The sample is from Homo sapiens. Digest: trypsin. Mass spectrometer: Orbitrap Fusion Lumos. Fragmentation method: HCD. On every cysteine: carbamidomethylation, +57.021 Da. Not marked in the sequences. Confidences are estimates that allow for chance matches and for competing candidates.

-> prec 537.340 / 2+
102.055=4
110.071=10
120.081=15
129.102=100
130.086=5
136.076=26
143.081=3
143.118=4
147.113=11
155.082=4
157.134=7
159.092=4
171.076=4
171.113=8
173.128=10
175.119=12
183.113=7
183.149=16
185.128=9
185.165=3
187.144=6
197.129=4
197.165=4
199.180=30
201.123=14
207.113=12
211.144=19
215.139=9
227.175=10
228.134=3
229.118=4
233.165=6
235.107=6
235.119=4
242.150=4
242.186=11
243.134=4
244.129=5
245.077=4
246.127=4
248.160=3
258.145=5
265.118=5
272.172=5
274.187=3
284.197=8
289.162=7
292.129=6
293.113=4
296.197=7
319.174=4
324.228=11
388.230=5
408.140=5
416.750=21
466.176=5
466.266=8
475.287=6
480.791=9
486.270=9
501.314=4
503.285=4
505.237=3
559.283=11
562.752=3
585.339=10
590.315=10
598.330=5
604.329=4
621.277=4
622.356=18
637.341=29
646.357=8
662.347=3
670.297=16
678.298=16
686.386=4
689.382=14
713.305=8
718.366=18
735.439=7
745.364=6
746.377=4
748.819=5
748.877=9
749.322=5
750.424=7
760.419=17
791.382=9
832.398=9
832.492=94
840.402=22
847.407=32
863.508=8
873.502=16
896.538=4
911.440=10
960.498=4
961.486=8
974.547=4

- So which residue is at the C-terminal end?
  K = lysine.

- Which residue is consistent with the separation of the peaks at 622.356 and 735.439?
  It works out to 113.083, which fits leucine or isoleucine (L/I) (residue mass 113.084).

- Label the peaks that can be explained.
  y1 +K = 147.113, y2 +T = 248.160, y5 +GAV = 475.287, y6 +F = 622.356, y7 +L = 735.439, y8 +P = 832.492, y8(2+) = 416.750, b2 +IK = 242.186, y1-18 = 129.102, y1-17 = 130.086, imm F = 120.081

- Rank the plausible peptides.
    IKPLFGAVTK 99%

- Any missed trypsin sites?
  None.

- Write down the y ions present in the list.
  y1, y2, y5, y6, y7 and y8.